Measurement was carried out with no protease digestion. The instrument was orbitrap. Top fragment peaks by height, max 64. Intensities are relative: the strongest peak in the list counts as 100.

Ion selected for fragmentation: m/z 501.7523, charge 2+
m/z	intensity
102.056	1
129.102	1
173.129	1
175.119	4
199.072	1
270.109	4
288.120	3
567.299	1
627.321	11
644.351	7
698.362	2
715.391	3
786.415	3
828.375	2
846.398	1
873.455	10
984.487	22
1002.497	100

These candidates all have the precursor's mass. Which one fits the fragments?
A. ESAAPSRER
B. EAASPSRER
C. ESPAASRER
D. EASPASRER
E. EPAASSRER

A, that is, ESAAPSRER. b and y ions that find a matching peak: 7 for A, 4 for B, 4 for C, 5 for D and 3 for E.

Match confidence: very strong, 99%
Identified fragments:
  1002.497 precursor
  627.321 y5-NH3
  873.455 y8
  644.351 y5
  270.109 b3-H2O
  175.119 y1
  786.415 y7
  715.391 y6
  288.120 b3
  828.375 b8
  698.362 y6-NH3
  199.072 b2-H2O
  102.056 a1